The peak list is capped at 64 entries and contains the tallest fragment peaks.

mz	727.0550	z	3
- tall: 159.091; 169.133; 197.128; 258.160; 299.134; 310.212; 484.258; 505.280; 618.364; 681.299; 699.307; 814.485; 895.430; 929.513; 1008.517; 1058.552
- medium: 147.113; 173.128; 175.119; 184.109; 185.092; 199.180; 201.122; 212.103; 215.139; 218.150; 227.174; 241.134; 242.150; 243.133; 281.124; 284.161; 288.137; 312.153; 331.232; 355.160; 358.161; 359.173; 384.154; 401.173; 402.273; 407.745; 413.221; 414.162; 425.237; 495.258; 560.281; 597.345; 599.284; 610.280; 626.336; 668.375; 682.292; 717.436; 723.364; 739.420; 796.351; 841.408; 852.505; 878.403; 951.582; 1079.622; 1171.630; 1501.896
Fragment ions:
- y1 +K, 147.11
- y2 +A, 218.15
- y3 +L, 331.23
- y4 +A, 402.27
- y5 +C, 505.28
- y6 +L, 618.36
- y7 +V, 717.44
- y8 +P, 814.49
- y8^2, 407.75
- y9 +D, 929.51
- y10 +E, 1058.55
- y11 +L, 1171.63
- b6, 699.31
- b8 +PV, 895.43
- b9 +L, 1008.52
- y2-NH3, 201.12
- b6-H2O, 681.30
- b8-NH3, 878.40
- a2, 258.16
- int(PV-CO), 169.13
- int(PN-CO), 184.11
- int(SP), 185.09
- int(PV), 197.13
- int(LL-CO), 199.18
- int(PN), 212.10
- int(LE-CO), 215.14
- int(LL), 227.17
- int(LE), 243.13
- int(PNS-H2O), 281.12
- int(SPV), 284.16
- int(LCA), 288.14
- int(PNS), 299.13
- int(PVL), 310.21
- int(VDP), 312.15
- int(LED), 358.16
- int(CALA), 359.17
- int(PVLC), 413.22
- int(DPNS), 414.16
- int(DPVL), 425.24
- int(PVLCA), 484.26
- int(PNSPV), 495.26
- int(PVLCAL), 597.35
- W immonium, 159.09
Candidate peptides:
  WVDPNSPVLLEDPVLCALAK (99%)
Modifications: none | Chemical formula: C100H159N23O29S | Monoisotopic mass: 2178.1395 Da | Precursor mass error: +1.7 ppm | Intensity explained: 79% | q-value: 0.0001 | Residues whose order the peaks leave open: W1-S6, P7-V8

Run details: Taxon: Homo sapiens. Sample conditions: strain: A549; material: cells; extract: streptavidin pull-down of biotinylated proteins. Proteolytic enzyme: trypsin. Recorded with HCD fragmentation (instrument: Q Exactive HF).